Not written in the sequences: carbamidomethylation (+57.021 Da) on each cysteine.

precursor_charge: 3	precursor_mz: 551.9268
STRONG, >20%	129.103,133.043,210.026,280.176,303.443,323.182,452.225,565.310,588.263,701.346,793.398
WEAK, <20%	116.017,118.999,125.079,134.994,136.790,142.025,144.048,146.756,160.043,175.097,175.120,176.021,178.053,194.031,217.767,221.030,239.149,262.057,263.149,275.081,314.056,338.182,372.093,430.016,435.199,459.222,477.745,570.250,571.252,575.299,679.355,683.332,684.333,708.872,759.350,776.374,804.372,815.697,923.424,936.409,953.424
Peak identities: y1 at 175.120, y2 at 338.182, y3 at 452.225, y4 at 565.310, y5 at 679.355, y6 at 793.398, y7 at 953.424, b4 at 459.222, b5 at 588.263, b6 at 701.346, y3-NH3 at 435.199, y6-NH3 at 776.374, y7-NH3 at 936.409, b5-H2O at 570.250, b6-H2O at 683.332, CN internal at 275.081, immonium C(cam) at 133.043
Putative IDs:
1. KSNEELCNNLNYR	very strong
Intensity explained: 45%
Bonds covered: 9 of 12
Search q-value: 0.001
Measured neutral mass: 1652.759 Da

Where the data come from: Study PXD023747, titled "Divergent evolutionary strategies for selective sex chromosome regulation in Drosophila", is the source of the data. The sample is from Drosophila virilis. The study asks how the dosage compensation complex selects X-chromosome binding sites in Drosophila virilis compared with D. melanogaster. FLAG-tagged virilis MSL2 was affinity-purified and its interacting proteins identified by label-free mass spectrometry against FLAG-only control pull-downs, with 4 biological replicates each. Recorded for this sample: treatment: FLAG-only control pull-down; extract: anti-FLAG affinity purification, on-bead tryptic digest. Peptides were produced with trypsin as the protease. Recorded with HCD fragmentation (instrument: Q Exactive HF).